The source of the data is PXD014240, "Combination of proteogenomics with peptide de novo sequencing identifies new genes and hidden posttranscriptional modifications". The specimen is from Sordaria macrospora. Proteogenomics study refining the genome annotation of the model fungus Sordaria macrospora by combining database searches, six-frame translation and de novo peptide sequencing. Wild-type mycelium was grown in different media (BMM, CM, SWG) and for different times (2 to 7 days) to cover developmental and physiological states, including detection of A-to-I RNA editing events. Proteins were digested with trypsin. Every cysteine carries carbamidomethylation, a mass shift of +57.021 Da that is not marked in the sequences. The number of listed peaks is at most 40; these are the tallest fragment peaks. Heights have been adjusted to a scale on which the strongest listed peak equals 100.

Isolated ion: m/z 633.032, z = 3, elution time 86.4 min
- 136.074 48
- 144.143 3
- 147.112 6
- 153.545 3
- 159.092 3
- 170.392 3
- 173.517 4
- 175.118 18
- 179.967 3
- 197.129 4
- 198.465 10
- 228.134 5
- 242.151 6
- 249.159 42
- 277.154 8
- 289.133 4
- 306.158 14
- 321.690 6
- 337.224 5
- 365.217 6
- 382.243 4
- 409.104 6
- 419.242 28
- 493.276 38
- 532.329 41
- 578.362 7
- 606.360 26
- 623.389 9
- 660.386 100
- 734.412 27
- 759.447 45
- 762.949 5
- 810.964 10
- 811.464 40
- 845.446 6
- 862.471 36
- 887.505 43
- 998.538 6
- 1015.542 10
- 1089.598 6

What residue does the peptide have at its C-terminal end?
Arginine, R.

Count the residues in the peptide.
16 residues long.

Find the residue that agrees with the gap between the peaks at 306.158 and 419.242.
The spacing comes out at 113.084. That corresponds to leucine or isoleucine (L/I), residue mass 113.084.

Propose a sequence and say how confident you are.
LYPPGLQLQQVQILMR, probability 0.99

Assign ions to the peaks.
imm(Y)	136.07
y1	175.12
QV internal	228.13
LQ internal	242.15
a2	249.16
b2	277.15
y2-NH3	289.13
y2	306.16
PPGL internal	365.22
y3	419.24
PPGLQ internal	493.28
y4	532.33
PPGLQL internal	606.36
y5	660.39
y6	759.45
y14++	810.96
y7	887.51
y8-NH3	998.54

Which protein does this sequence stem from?
3-phytase (SMACR_08881, A0A8S9A3P7), residues 18 to 33.